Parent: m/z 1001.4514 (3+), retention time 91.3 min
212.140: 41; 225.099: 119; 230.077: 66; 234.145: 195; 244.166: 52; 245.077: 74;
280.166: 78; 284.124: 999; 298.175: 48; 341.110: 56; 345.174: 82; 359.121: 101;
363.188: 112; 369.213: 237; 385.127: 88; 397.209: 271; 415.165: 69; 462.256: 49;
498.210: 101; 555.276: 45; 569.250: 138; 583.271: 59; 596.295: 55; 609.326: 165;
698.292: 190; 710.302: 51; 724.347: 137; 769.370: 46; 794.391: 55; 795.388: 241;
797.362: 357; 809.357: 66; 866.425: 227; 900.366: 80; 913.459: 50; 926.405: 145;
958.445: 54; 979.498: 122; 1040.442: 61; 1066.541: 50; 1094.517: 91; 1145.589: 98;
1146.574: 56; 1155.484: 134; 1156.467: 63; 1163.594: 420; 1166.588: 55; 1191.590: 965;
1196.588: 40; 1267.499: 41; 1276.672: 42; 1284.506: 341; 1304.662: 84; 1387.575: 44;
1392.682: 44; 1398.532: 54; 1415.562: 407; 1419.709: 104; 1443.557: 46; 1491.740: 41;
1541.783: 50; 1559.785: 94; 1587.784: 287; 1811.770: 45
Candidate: unassigned
Precursor neutral mass: 3001.332 Da

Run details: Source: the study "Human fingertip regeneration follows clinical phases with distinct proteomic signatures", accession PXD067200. The biological material was derived from Homo sapiens. Conditions of this sample: material: wound fluid; clinical group: fingertip amputation wound; treatment: silicone finger cap. Protease: trypsin. Measurements were performed with Q Exactive HF as the instrument.